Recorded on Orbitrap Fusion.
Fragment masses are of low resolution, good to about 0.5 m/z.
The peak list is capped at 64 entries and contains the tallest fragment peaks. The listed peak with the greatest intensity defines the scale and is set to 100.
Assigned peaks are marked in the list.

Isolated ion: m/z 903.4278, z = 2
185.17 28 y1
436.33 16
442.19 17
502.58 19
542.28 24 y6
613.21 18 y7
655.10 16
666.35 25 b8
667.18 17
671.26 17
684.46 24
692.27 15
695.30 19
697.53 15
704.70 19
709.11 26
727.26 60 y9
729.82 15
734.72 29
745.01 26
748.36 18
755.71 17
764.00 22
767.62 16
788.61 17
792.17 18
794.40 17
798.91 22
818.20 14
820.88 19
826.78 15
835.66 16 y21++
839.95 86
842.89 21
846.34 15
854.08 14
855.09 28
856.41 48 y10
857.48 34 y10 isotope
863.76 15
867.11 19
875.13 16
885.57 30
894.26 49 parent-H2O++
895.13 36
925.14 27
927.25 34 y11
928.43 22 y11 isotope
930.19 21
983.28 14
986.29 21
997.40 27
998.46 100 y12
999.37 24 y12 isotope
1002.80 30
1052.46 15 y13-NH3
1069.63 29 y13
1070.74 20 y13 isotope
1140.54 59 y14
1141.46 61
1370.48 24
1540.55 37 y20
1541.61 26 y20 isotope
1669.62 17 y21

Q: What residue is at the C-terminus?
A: That is arginine (R).

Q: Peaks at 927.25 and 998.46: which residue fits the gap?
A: Gap 71.21: alanine (A), residue mass 71.04.

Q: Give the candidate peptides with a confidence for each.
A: {"K[+8.0142]EGGGGGDAAAAEGGAGAAASR[+10.0083]": "99%"}

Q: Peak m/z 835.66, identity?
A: m/z 835.66 is identified as y21++, representing the last 21 residues (EGGGGGDAAAAEGGAGAAASR), charge 2+.

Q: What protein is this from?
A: Kinase suppressor of Ras 1 (KSR1, Q8IVT5), residues 15 to 36.

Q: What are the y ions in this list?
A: y1, y6, y7, y9, y10, y11, y12, y13, y14, y20 and y21.

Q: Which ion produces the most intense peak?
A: The ion observed at m/z 998.46 is y12. It represents the last 12 residues (AAEGGAGAAASR), charge 1+.